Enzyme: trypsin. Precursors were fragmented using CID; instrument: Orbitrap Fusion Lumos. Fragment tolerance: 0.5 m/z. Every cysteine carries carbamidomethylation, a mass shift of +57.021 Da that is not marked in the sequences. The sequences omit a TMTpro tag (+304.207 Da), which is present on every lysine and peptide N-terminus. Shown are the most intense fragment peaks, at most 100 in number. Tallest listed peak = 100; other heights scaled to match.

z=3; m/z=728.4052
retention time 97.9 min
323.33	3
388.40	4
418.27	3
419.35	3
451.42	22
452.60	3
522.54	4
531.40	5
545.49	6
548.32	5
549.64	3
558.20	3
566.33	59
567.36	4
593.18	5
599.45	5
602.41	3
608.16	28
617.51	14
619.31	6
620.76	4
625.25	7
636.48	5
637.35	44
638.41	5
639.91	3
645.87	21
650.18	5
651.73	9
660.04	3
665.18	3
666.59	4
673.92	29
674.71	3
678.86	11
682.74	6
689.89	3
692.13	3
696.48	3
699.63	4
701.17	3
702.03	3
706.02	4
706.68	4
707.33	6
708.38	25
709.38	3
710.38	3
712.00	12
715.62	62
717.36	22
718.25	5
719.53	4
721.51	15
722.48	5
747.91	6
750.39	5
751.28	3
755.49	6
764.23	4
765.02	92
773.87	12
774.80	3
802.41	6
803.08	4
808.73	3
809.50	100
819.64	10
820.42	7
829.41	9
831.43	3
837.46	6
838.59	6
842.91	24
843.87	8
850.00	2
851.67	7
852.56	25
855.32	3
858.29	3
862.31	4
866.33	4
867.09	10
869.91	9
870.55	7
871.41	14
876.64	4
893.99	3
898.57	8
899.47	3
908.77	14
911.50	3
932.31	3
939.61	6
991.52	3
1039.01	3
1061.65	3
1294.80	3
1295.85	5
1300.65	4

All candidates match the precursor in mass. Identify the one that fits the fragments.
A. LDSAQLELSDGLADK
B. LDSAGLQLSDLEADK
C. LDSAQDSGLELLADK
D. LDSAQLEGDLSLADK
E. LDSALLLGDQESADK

D
Matched b and y fragment ions: 10 for A, 6 for B, 9 for C, 12 for D and 7 for E.

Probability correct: 99%
Peak assignments: {"451.42": "y1", "566.33": "y2", "637.35": "y3", "837.46": "y5", "418.27": "b1", "1061.65": "b7", "717.36": "b11++", "809.50": "b13++", "867.09": "b14++", "708.38": "b11-H2O++", "765.02": "b12-H2O++", "617.51": "b9++ or y9-H2O++", "673.92": "b10++ or y10-H2O++", "819.64": "b5 or y5-H2O", "452.60": "y1 isotope", "567.36": "y2 isotope", "638.41": "y3 isotope"}